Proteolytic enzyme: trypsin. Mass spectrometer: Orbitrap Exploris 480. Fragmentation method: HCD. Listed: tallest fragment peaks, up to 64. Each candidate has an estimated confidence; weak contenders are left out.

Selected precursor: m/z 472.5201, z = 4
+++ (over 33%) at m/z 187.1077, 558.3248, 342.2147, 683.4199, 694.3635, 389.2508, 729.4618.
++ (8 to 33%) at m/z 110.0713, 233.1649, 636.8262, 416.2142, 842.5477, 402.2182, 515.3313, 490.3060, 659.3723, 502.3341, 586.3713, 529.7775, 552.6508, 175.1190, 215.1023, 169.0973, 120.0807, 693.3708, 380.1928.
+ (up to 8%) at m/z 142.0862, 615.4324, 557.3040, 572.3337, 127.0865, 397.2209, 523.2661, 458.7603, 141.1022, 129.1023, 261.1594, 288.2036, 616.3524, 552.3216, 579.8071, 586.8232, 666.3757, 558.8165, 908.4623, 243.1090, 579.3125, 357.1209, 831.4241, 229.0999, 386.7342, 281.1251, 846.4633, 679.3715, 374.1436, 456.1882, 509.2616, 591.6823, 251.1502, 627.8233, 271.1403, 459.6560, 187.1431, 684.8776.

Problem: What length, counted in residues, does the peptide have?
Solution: The peptide has 16 residues.

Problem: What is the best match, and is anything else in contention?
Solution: DVGLRTEHHLNLLTIR
Assignment confidence: 0.99

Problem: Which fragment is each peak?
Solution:
y1+ +R	175.1190
y2+ +I	288.2036
y3+ +T	389.2508
y4+ +L	502.3341
y6+ +NL	729.4618
y7+ +L	842.5477
y8++ +H	490.3060
y14+++	558.3248
b2+ +DV	215.1023
b8+	908.4623
b9++ +H	523.2661
b10++ +L	579.8071
b11++ +N	636.8262
b12++ +L	693.3708
b11-H2O++	627.8233
a2+	187.1077
int. HL	251.1502
Imm-H	110.0713

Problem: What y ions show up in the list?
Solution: y1, y2, y3, y4, y6, y7, y8 and y14.

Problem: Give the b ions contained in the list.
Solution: b2, b8, b9, b10, b11 and b12.

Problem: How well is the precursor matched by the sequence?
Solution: The m/z should be 472.5194 in theory, so the error is +1.4 ppm.

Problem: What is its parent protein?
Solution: TrkA-N domain protein (Amuc_0807, B2UQA5), residues 163 to 178.